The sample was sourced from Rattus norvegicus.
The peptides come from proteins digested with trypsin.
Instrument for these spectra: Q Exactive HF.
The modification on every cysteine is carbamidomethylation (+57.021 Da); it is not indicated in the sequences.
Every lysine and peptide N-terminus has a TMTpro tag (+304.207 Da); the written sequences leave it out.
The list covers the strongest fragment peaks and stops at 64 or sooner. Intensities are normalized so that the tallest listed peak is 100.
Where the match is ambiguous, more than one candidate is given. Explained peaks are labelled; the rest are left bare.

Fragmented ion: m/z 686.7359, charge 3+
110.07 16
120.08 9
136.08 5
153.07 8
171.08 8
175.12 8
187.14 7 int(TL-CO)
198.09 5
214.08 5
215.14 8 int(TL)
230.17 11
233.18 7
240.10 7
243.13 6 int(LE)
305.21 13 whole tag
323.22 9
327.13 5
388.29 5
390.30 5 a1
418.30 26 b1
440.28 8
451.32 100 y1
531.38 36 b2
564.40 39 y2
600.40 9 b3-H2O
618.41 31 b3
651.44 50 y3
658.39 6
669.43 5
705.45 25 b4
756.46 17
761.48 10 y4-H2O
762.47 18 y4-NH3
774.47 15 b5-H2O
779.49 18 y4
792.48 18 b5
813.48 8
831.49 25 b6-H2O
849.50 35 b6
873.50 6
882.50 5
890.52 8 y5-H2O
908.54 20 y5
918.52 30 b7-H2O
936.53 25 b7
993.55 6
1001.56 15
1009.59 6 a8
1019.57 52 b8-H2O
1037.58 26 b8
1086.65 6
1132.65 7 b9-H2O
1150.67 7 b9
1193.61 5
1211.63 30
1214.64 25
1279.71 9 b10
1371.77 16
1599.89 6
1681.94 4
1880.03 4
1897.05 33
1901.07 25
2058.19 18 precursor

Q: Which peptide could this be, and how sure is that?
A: LLSSSGSTLEQSIK
Estimated probability: 99%